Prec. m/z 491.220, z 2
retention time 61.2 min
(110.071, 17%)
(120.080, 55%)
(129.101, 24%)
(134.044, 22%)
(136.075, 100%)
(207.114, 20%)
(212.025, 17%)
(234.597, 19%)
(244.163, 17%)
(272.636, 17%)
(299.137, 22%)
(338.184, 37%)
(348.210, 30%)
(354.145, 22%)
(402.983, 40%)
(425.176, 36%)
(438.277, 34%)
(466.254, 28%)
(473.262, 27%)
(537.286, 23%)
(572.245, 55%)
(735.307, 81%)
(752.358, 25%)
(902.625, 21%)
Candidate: SEHAFYLD
Conf.: 99%
Modifications: none
Molecular formula: C45H60N10O15
Theoretical neutral mass: 980.4240 Da
Explained intensity: 46%
Backbone bonds with an ion: 4 of 7
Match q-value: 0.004
Residues the ladder does not order: S1-A4
Assignments: immonium Y 136.075; b(6)+ 735.307; immonium F 120.080; b(5)+ 572.245; b(4)+ 425.176; y(1)+ 134.044; immonium H 110.071

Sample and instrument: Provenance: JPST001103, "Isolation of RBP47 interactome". Organism of origin: Arabidopsis thaliana. The sample: material: leaf; extract: anti-GFP immunoprecipitate, on-bead tryptic digest. The digestion used trypsin. Instrument for these spectra: LTQ Orbitrap.